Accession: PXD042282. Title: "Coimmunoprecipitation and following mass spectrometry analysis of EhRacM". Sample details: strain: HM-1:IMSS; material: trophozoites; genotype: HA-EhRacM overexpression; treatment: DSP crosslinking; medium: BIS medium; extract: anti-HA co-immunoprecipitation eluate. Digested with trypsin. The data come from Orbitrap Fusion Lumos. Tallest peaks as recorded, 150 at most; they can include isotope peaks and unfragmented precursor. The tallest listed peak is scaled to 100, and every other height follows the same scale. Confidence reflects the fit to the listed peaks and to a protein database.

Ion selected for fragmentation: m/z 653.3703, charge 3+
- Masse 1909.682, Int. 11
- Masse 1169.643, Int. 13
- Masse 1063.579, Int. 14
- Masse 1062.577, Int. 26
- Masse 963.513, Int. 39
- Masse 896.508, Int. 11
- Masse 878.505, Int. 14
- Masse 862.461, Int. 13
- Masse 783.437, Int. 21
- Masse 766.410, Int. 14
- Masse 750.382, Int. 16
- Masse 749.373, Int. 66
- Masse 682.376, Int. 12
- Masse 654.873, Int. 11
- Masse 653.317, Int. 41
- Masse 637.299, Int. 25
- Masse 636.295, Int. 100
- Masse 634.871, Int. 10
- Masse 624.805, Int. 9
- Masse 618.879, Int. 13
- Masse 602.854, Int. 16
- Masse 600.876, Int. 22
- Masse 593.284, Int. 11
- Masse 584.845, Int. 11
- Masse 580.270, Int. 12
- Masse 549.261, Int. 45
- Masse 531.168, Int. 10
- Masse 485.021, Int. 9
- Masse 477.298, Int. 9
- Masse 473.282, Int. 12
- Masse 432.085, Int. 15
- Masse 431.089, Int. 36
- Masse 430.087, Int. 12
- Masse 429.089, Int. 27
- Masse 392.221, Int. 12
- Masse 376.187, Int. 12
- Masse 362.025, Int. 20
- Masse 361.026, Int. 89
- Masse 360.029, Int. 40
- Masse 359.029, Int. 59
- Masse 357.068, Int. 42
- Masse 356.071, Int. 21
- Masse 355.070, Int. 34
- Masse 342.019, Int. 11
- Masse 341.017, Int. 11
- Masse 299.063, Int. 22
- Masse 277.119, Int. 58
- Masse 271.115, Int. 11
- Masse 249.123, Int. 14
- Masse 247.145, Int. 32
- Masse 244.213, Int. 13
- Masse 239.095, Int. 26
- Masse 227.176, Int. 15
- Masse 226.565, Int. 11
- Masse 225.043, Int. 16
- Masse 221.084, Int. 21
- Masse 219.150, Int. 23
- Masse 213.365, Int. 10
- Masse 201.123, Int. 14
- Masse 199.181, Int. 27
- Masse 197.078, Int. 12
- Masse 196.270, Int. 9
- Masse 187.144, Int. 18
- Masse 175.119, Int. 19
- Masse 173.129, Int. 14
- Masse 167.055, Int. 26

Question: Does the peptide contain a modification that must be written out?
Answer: No, there is none to report.

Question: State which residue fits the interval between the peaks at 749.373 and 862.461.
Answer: A gap of 113.088 fits leucine or isoleucine (L/I), residue mass 113.084.

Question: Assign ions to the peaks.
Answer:
ion	m/z
y1	175.12
a2	199.18
b2	227.18
y5	549.26
y6	636.30
y6 13C	637.30
b6	682.38
y7	749.37
y7 13C	750.38
b7-NH3	766.41
b7	783.44
y8	862.46
b8-H2O	878.51
b8	896.51
y9	963.51
y10	1062.58
y10 13C	1063.58

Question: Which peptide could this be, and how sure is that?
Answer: IINNLNTIVTLLSGESTR (high, 99%)

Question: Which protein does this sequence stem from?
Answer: Leucine-rich repeat containing protein (EHI_068190, C4LU12), residues 69 to 86.

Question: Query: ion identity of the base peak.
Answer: Assignment for m/z 636.295: y6, i.e. the last 6 residues (SGESTR), charge 1+.

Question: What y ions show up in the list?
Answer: y1, y5, y6, y7, y8, y9 and y10.